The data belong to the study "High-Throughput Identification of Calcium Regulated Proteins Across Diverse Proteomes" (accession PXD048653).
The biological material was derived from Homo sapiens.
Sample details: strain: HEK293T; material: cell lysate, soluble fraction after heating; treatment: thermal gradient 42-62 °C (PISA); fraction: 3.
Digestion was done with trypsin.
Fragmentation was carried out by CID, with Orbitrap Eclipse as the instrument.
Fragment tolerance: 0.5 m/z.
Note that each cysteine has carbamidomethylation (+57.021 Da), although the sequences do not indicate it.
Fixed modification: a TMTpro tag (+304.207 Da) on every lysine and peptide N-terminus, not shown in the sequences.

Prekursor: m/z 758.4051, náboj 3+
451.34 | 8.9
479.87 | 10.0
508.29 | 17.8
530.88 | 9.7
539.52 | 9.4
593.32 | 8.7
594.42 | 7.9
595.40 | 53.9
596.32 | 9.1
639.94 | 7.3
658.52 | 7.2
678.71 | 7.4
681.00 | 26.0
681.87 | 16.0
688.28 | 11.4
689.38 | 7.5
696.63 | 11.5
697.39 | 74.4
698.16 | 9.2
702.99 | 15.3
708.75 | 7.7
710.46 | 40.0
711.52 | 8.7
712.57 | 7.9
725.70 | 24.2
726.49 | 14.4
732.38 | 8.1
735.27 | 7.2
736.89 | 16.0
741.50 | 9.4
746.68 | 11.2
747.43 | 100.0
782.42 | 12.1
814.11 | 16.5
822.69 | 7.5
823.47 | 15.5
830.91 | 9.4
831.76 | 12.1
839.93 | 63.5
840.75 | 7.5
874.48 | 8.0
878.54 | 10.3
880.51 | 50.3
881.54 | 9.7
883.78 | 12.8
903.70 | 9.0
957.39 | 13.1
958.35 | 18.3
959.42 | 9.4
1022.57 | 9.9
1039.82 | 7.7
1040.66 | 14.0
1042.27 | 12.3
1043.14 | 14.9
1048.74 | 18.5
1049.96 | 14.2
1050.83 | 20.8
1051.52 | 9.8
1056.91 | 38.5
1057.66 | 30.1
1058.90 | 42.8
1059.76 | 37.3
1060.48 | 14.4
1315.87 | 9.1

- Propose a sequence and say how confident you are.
  NRPTSISW(+31.99)DGLDSGK (confidence 0.85)

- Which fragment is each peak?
  451.34 [y1 +K], 508.29 [y2 +G], 595.40 [y3 +S], 710.46 [y4 +D], 823.47 [y5 +L], 880.51 [y6 +G], 1060.48 [b7], 530.88 [b7++], 639.94 [b8++ +W(+31.99)], 697.39 [b9++ +D], 782.42 [b11++ +GL], 839.93 [b12++ +D], 883.78 [b13++ +S], 830.91 [b12-H2O++], 874.48 [b13-H2O++], 596.32 [y3 isotope], 711.52 [y4 isotope], 881.54 [y6 isotope]